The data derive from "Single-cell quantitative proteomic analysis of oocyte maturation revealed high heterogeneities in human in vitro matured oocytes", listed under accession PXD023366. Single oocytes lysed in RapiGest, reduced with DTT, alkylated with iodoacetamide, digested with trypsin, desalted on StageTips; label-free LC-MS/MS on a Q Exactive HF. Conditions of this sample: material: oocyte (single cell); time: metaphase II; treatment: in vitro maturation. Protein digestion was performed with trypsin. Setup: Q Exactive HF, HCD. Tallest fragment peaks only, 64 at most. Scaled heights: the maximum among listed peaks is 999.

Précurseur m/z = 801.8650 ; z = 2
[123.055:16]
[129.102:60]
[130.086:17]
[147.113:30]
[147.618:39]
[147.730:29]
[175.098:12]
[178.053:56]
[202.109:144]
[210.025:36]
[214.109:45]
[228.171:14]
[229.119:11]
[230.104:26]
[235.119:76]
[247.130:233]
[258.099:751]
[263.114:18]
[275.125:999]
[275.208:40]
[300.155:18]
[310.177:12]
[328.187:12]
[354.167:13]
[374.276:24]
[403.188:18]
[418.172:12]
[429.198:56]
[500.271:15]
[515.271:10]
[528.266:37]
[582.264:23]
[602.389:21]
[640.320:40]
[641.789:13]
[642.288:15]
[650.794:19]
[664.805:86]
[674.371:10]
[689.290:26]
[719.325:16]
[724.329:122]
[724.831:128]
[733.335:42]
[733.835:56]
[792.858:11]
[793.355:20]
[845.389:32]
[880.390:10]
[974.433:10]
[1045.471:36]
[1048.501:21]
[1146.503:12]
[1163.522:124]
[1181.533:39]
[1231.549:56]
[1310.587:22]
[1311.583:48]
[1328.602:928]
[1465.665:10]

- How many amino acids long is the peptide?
  Its length is 13 residues.

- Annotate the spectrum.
  418.172 = y3 +HDF | 689.290 = y6 +PSS | 845.389 = y7 +R | 974.433 = y8 +E | 1045.471 = y9 +A | 1231.549 = y10 +W | 1328.602 = y11 +P | 664.805 = y11++ | 1465.665 = y12 +H | 733.335 = y12++ | 275.125 = b2 +HH | 719.325 = b12++ | 1310.587 = y11-H2O | 1311.583 = y11-NH3 | 724.329 = y12-H2O++ | 354.167 = b3-H2O | 247.130 = a2 | 792.858 = precursor-H2O++ | 793.355 = precursor-NH3++ | 235.119 = internal HP | 640.320 = internal PWAER | 724.831 = y12-H2O++ isotope | 733.835 = y12++ isotope

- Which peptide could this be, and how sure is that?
  1. HHPWAERPSSHDF (0.99)

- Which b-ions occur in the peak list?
  b2 and b12.

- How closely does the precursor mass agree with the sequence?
  theoretical_mz=801.8635; error=+1.9 ppm.